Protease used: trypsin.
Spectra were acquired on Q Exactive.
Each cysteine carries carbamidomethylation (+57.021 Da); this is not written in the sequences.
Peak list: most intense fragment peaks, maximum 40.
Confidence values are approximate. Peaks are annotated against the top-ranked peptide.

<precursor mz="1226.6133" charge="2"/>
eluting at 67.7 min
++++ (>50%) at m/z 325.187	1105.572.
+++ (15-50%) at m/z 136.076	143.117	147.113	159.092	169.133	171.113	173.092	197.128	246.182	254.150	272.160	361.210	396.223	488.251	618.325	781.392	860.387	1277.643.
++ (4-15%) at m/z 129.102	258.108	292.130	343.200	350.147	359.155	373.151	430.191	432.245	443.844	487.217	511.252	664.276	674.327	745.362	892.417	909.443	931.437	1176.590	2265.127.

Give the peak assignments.
  147.113 y1 +K
  246.182 y2 +V
  361.210 y3 +D
  432.245 y4 +A
  618.325 y5 +W
  781.392 y6 +Y
  909.443 y7 +Q
  1105.572 y9 +PV
  1176.590 y10 +A
  1277.643 y11 +T
  171.113 b2 +GI
  272.160 b3 +T
  343.200 b4 +A
  129.102 y1-H2O
  892.417 y7-NH3
  2265.127 y21-NH3
  254.150 b3-H2O
  325.187 b4-H2O
  396.223 b5-H2O
  511.252 b6-H2O
  745.362 b8-H2O
  143.117 a2
  169.133 int. PV-CO
  173.092 int. TA
  197.128 int. PV
  258.108 int. AAD
  292.130 int. QY
  350.147 int. YW
  359.155 int. TAAD
  373.151 int. WAD
  488.251 int. PVQY
  674.327 int. PVQYW
  136.076 immonium Y
  159.092 immonium W

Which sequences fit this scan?
GITAADAYGNQITAPVQYWADVK (99%)

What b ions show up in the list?
b2, b3 and b4.

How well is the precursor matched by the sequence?
Against the calculated m/z of 1226.6108, the error is +2.0 ppm.

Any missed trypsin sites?
No.

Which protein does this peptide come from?
Glucose/galactose-binding lipoprotein (mglB, A0A0B7GVQ8, Treponema phagedenis), residues 266 to 288 (other genes whose proteins hold it: 1).